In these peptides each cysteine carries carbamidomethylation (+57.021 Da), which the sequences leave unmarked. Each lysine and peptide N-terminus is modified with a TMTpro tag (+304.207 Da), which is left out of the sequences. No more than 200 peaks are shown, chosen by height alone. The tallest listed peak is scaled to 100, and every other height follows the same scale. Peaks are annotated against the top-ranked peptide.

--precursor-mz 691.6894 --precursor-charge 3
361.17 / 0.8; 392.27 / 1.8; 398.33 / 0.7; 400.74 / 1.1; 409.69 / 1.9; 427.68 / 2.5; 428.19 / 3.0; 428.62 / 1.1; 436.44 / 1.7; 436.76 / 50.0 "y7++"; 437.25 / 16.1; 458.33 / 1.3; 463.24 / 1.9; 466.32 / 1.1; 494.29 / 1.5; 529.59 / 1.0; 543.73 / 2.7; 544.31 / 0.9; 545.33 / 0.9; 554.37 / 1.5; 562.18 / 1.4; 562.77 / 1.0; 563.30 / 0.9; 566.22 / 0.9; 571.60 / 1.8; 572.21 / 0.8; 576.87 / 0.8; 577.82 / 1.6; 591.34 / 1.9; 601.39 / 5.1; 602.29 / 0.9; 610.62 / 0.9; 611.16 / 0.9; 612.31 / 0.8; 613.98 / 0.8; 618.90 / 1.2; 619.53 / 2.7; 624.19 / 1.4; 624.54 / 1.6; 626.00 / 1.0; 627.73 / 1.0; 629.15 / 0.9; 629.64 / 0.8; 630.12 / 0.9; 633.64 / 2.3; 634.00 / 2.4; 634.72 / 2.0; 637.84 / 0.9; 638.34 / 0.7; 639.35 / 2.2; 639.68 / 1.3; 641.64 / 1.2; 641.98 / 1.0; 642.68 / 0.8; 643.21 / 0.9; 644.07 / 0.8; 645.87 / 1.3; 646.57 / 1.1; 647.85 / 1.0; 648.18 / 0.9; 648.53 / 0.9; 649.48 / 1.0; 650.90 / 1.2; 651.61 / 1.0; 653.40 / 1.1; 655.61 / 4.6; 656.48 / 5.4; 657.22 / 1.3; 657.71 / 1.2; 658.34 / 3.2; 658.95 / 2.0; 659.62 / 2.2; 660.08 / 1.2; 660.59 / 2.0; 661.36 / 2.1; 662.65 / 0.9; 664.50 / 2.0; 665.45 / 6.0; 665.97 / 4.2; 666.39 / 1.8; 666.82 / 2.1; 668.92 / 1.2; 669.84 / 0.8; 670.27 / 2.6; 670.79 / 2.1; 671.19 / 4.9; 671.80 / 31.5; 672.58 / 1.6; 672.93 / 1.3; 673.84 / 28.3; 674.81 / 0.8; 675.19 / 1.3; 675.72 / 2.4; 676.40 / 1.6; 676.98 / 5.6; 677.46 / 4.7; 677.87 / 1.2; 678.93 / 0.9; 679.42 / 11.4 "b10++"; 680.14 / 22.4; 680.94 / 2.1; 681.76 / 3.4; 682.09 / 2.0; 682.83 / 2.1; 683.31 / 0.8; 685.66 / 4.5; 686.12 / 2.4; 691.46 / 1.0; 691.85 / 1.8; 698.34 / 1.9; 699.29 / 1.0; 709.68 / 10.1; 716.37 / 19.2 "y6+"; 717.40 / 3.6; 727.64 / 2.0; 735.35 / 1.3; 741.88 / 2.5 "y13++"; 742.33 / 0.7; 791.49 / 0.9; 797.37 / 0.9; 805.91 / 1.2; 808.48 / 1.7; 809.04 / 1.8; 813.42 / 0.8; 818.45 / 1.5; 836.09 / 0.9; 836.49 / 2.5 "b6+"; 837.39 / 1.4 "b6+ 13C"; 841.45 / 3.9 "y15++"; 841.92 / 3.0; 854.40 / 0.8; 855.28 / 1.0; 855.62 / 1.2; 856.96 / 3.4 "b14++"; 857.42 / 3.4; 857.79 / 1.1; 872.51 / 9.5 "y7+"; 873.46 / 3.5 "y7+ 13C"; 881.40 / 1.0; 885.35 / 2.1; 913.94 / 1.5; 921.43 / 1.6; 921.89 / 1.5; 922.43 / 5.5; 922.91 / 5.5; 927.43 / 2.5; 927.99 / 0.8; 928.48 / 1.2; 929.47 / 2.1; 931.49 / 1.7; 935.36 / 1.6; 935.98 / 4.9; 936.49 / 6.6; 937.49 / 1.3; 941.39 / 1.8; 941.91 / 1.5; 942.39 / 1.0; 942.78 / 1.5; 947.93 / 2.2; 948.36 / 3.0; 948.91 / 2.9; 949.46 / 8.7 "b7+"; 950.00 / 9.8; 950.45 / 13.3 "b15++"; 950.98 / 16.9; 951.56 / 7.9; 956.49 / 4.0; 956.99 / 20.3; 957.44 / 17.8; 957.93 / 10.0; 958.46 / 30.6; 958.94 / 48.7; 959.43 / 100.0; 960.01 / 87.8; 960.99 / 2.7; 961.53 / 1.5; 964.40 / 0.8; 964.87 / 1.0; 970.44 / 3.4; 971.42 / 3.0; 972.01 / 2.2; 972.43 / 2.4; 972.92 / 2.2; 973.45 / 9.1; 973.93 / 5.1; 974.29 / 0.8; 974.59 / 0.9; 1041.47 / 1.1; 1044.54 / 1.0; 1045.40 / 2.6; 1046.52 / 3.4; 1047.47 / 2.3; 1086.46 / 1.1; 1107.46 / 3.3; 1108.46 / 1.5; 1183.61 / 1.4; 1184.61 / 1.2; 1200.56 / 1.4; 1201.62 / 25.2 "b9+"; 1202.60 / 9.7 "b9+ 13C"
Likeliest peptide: SAQGSTLHDRPGSNWR
Probability correct: 99%
Competing matches: n/a
PTMs: only the fixed ones
Backbone bonds with an ion: 8 of 15
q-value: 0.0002
Protein: Aminotransferase, DegT family (KY5_6967c, A0A291QKK9)
Measured neutral mass: 2072.046 Da

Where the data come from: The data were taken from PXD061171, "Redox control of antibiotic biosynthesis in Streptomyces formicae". The sample was prepared from Streptomyces formicae. Sample details: material: whole-cell biomass; medium: SFM agar; time: 5 days growth. Digest: trypsin. Tandem mass spectra were obtained on Orbitrap Eclipse by means of CID fragmentation. Fragment tolerance: 0.5 m/z.